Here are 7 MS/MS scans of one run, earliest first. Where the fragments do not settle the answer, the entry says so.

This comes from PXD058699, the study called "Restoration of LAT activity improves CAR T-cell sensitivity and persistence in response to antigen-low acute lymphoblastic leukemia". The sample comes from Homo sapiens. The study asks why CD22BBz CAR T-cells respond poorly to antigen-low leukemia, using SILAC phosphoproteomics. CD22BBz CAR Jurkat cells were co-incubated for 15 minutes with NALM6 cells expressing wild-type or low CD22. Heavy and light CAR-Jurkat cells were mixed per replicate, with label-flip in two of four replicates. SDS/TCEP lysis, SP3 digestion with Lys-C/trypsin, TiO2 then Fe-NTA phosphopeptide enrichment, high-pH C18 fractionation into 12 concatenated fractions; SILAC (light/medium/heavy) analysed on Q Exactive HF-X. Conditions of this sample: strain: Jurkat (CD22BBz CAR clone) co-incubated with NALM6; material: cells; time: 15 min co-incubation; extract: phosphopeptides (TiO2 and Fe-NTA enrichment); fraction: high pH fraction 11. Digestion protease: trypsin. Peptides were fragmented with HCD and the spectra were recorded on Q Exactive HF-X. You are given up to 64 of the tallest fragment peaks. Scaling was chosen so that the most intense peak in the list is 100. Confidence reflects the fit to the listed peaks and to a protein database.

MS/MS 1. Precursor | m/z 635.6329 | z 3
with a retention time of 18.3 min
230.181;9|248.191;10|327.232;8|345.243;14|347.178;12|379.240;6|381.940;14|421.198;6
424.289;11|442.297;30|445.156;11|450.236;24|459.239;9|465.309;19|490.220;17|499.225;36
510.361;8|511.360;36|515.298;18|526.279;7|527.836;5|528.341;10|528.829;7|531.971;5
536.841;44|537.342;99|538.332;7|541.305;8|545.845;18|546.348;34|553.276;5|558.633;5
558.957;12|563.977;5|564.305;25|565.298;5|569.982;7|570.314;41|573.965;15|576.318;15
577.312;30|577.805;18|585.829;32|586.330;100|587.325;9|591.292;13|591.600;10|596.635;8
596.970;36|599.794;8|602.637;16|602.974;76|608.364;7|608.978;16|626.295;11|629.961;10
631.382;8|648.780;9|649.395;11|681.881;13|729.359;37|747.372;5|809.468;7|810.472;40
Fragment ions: y2-H2O 230.181, y2 248.191, b3-H3PO4 347.178, b6²⁺ 421.198, b3 445.156, b8-H3PO4²⁺ 499.225, y4 511.360, prec-H3PO4³⁺ 602.974, prec-NH3³⁺ 629.961, b11-H3PO4²⁺ 648.780, y12-H3PO4²⁺ 681.881, y7 810.472
Peptide candidates:
1. DR(+6)S(ph)PHR(+6)SS(ph)PSDTR(+6)PK(+4), probability 0.65
2. DR(+6)S(ph)PHR(+6)S(ph)SPSDTR(+6)PK(+4), probability 0.05
3. something else, probability 0.30
The fragments leave the site open.

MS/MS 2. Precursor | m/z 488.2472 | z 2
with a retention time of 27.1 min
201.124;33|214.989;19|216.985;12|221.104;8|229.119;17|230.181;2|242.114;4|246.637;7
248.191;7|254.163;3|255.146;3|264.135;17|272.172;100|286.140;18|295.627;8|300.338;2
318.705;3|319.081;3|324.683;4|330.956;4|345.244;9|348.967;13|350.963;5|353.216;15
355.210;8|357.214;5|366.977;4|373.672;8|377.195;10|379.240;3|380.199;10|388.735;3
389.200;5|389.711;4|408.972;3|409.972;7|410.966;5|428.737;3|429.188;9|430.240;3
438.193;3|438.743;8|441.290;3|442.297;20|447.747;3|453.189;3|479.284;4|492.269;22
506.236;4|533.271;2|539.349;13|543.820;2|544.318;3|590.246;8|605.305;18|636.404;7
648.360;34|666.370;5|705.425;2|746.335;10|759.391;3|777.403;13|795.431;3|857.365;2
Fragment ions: y2-H2O 230.181, b3-H3PO4 242.114, y2 248.191, y6²⁺ 318.705, y3 345.244, y7-H3PO4²⁺ 353.216, y8-H3PO4²⁺ 388.735, y4 442.297, b6-H3PO4 533.271, y5 539.349, y6 636.404, y7-H3PO4 705.425
Peptide candidates:
1. TAS(ph)PPPPPK(+4), probability 0.90
Calculated mass: 974.4776 Da | Protein match: Serine/arginine repetitive matrix protein 1 (SRRM1, Q8IYB3) | Residues whose order the peaks leave open: T1-S3, P8-K9

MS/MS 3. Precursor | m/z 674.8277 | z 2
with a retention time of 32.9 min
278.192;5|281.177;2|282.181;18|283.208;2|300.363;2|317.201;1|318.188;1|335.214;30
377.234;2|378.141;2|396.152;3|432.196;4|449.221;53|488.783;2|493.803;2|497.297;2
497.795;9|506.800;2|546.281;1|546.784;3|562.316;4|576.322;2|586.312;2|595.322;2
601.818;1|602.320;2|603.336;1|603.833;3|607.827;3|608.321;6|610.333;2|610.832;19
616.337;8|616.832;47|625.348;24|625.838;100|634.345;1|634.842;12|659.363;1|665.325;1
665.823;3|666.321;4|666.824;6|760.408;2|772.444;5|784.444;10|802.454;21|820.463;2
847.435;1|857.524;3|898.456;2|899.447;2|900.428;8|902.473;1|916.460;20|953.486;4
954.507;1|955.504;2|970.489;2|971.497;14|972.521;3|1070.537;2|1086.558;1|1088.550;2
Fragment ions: y3-H2O 317.201, y3-NH3 318.188, y3 335.214, b4-NH3 432.196, b4 449.221, b5 546.281, prec-H3PO4²⁺ 625.838, b6 659.363, prec-H2O²⁺ 665.823, prec-NH3²⁺ 666.321, prec-NH3²⁺ isotope 666.824, b7 760.408, y8-H3PO4 802.454, b8 847.435, y8 900.428, b9-H3PO4 916.460, b11-H3PO4 1070.537, y11-H3PO4 1088.550
Peptide candidates:
1. R(+6)GNDPLTSS(ph)PGR(+6), probability 0.98
Calculated mass: 1347.6335 Da | Protein match: DNA replication licensing factor MCM2 (MCM2, P49736) | Residues whose order the peaks leave open: R1-D4, P10-R12

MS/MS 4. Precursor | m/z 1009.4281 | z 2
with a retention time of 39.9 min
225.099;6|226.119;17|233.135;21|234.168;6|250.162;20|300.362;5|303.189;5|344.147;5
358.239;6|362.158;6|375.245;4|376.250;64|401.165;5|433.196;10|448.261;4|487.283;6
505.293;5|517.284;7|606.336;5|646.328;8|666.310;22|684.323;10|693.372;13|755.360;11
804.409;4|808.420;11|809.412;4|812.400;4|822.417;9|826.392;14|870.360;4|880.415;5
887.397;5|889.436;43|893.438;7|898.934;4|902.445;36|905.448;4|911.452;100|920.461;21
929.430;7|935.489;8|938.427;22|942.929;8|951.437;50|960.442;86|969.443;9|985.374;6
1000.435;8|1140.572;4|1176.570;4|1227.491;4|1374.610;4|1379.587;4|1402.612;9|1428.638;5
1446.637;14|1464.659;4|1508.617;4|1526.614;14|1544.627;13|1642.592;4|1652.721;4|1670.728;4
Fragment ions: b2-NH3 233.135, b2 250.162, y3-H2O 358.239, y3 376.250, b4 448.261, y4-H2O 487.283, y4 505.293, b5-H3PO4 517.284, y5 606.336, b6-H3PO4 646.328, y6 693.372, y7-H2O 804.409, y7 822.417, b8-H3PO4 870.360, y8 935.489, prec-H3PO4²⁺ 960.442, b9-H3PO4 985.374, prec-H2O²⁺ 1000.435, y11-H3PO4 1176.570, b11-H3PO4 1227.491, b14-H3PO4 1544.627, b14 1642.592, y15-H3PO4 1670.728
Peptide candidates:
1. SR(+6)PTS(ph)EGS(ph)DIESTEPQK(+4), probability 0.98
Calculated mass: 2016.8324 Da | Protein match: La-related protein 7 (LARP7, Q4G0J3) | Residues whose order the peaks leave open: S1-R2, P3-T4, S5-D9, P15-K17

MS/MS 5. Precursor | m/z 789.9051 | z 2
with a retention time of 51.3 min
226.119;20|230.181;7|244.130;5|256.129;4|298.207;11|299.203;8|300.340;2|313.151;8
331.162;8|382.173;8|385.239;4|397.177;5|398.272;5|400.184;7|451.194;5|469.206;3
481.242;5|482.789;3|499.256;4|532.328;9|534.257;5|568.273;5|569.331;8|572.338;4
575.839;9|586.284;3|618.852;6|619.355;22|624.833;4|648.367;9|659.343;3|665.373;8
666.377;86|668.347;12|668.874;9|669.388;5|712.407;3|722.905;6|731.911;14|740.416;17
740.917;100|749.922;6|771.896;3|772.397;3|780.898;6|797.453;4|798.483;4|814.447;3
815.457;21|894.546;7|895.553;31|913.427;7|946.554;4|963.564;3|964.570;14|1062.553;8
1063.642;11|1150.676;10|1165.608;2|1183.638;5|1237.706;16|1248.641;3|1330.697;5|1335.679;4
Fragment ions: b3-H2O 226.119, internal-PK(+4) 230.181, b3 244.130, y2 298.207, b4-H2O 313.151, b4 331.162, y3 385.239, internal-S(ph)PK(+4) 397.177, b5-H2O 400.184, y9-H3PO4²⁺ 482.789, b6-H2O 499.256, y10-H3PO4²⁺ 532.328, y5 569.331, y11-H3PO4²⁺ 575.839, b7-H3PO4 586.284, y12-H3PO4²⁺ 619.355, y11²⁺ 624.833, y6-H2O 648.367, y12-H2O²⁺ 659.343, y6 666.377, y12²⁺ 668.347, y14-H3PO4²⁺ 712.407, prec-H3PO4²⁺ 740.917, prec-H2O²⁺ 780.898, b9-H3PO4 815.457, y8 895.553, b9 913.427, y9-H3PO4 964.570, y9 1062.553, y10-H3PO4 1063.642, y11-H3PO4 1150.676, b13-H3PO4 1183.638, y12-H3PO4 1237.706, y11 1248.641, b14-H3PO4 1330.697, y12 1335.679
Peptide candidates:
1. GSVSSVS(ph)PK(+4)PPSSFK(+4), probability 0.99
Calculated mass: 1577.7942 Da | Protein match: Denticleless protein homolog (DTL, Q9NZJ0) | Residues whose order the peaks leave open: G1-V3, S5-V6, P8-K9, P11-S12, F14-K15

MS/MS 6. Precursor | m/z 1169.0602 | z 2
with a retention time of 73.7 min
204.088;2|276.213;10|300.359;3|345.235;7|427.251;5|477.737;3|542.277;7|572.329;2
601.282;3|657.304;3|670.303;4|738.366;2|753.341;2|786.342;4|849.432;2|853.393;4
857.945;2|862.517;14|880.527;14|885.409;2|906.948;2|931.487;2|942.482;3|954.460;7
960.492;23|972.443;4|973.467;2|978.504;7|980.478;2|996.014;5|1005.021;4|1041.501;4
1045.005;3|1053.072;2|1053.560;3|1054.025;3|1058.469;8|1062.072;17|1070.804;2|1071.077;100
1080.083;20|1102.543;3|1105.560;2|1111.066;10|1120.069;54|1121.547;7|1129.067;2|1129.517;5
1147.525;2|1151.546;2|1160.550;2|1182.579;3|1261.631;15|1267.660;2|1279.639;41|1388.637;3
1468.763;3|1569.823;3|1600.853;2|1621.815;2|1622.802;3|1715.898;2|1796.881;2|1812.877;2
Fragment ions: b2 276.213, b3-H3PO4 345.235, y3 427.251, y4 542.277, b5 601.282, y5 657.304, b6-H3PO4 670.303, y6 786.342, b16-H3PO4²⁺ 849.432, y7 885.409, b17-H3PO4²⁺ 906.948, b9-H3PO4 960.492, y8 972.443, b18-H3PO4²⁺ 980.478, b19-H3PO4²⁺ 1045.005, b9 1058.469, prec-H3PO4²⁺ 1120.069, prec-NH3²⁺ 1160.550, y10 1182.579, y11-H2O 1261.631, y11 1279.639, y13 1468.763, y14 1569.823, b17-H3PO4 1812.877
Peptide candidates:
1. R(+6)LS(ph)SAS(ph)TGK(+4)PPLSVEDDFEK(+4), probability 0.80
2. R(+6)LSS(ph)AS(ph)TGK(+4)PPLSVEDDFEK(+4), probability 0.15
The fragments leave the site open.

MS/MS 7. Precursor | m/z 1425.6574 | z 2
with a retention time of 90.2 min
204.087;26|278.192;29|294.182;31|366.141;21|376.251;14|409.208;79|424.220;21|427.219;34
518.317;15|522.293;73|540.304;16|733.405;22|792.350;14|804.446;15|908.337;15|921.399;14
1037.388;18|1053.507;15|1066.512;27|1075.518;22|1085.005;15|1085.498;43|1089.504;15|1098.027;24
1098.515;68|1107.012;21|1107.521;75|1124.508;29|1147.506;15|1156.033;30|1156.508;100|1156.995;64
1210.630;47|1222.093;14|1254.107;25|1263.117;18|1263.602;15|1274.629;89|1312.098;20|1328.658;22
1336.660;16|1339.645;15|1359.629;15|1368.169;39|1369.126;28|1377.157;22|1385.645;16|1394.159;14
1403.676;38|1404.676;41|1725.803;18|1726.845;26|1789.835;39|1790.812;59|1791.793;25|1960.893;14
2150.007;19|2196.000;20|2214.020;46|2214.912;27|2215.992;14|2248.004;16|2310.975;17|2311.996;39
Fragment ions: b4-H2O 409.208, b4 427.219, y4 518.317, b5-H2O 522.293, b5 540.304, y6 733.405, y7 804.446, y21-H3PO4²⁺ 1107.012, y21-NH3²⁺ 1147.506, y11-CH4SO 1210.630, y11 1274.629, y25-NH3²⁺ 1359.629, y12-H2O 1385.645, y12 1403.676, y12 isotope 1404.676, y16 1789.835, y21 2310.975, y21 isotope 2311.996
Peptide candidates:
1. DLPTIPGVTS(ph)PSSDEPPM(ox)EASQSHLR(+6), probability 0.75
2. DLPTIPGVT(ph)SPSSDEPPM(ox)EASQSHLR(+6), probability 0.10
3. something else, probability 0.15
The fragments leave the site open.
Protein match: Eukaryotic translation initiation factor 4E-binding protein 1 (EIF4EBP1, Q13541)